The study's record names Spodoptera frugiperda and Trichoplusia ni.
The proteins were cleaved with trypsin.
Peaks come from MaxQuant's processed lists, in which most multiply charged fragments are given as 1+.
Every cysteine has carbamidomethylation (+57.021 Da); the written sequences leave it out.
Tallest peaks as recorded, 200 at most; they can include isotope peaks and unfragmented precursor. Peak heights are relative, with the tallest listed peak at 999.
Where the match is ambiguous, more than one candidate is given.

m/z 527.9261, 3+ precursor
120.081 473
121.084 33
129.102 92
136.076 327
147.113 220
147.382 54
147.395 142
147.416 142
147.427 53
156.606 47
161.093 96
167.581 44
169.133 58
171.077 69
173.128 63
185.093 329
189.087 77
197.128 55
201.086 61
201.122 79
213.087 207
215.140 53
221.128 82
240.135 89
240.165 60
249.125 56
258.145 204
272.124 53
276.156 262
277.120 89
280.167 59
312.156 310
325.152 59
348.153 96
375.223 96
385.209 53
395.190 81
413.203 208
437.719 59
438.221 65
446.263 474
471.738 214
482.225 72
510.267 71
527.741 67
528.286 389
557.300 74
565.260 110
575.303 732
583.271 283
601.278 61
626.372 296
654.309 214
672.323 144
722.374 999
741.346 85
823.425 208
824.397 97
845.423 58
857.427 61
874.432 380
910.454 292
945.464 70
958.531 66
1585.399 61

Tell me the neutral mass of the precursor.
It comes to 1580.756 Da, via (m/z − 1.00728) × 3.

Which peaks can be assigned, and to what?
147.113 is y1 +K | 276.156 is y2 +E | 375.223 is y3 +V | 446.263 is y4 +A | 575.303 is y5 +E | 722.374 is y6 +F | 823.425 is y7 +T | 910.454 is y8 +S | 213.087 is b2 +DP | 312.156 is b3 +V | 413.203 is b4 +T | 601.278 is b6 +ST | 672.323 is b7 +A | 129.102 is y1-H2O | 258.145 is y2-H2O | 557.300 is y5-H2O | 395.190 is b4-H2O | 482.225 is b5-H2O | 583.271 is b6-H2O | 654.309 is b7-H2O | 741.346 is b8-H2O | 185.093 is a2 | 385.209 is a4 | 161.093 is int. TS-CO | 169.133 is int. PV-CO | 171.077 is int. TS-H2O | 173.128 is int. VT-CO | 189.087 is int. TS | 197.128 is int. PV | 201.086 is int. EA | 201.122 is int. VT | 221.128 is int. TF-CO | 249.125 is int. TF | 277.120 is int. FE | 348.153 is int. FEA | 120.081 is immonium F | 121.084 is immonium F isotope

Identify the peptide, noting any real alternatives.
DPVTSTASTFEAVEK
Assignment confidence: 0.99
Could also be: none

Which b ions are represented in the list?
b2, b3, b4, b6 and b7.